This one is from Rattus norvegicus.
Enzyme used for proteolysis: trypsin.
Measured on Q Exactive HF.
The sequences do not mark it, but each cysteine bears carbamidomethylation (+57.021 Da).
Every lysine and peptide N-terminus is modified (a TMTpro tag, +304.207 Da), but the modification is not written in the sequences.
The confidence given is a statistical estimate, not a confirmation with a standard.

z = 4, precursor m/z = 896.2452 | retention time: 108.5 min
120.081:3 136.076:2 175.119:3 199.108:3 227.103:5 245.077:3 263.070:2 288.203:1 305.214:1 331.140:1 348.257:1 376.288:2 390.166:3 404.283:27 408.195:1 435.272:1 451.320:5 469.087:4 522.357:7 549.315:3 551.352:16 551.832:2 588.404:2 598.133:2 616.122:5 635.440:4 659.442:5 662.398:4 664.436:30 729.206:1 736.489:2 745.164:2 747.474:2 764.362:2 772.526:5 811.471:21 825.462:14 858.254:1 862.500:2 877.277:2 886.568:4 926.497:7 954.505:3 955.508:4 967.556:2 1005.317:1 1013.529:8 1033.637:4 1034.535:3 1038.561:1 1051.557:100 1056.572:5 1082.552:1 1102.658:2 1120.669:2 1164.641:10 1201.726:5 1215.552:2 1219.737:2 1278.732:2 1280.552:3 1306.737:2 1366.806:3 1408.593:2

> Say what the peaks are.
451.320 y1, 522.357 y2, 635.440 y3, 736.489 y4, 967.556 y6, 1306.737 y9, 588.404 b3, 659.442 b4, 772.526 b5, 886.568 b6, 1033.637 b7, 1120.669 b8, 1219.737 b9, 1366.806 b10, 1102.658 b8-18, 1201.726 b9-18, 120.081 imm F, 136.076 imm Y, 305.214 cleaved tag

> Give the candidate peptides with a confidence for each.
LGLALNFSVFYYEILNNPELACTLAK (prob. 99%)

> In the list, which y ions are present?
y1, y2, y3, y4, y6 and y9.

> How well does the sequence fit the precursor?
Against the calculated m/z of 896.2448, the error is +0.5 ppm.

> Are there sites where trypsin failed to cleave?
No.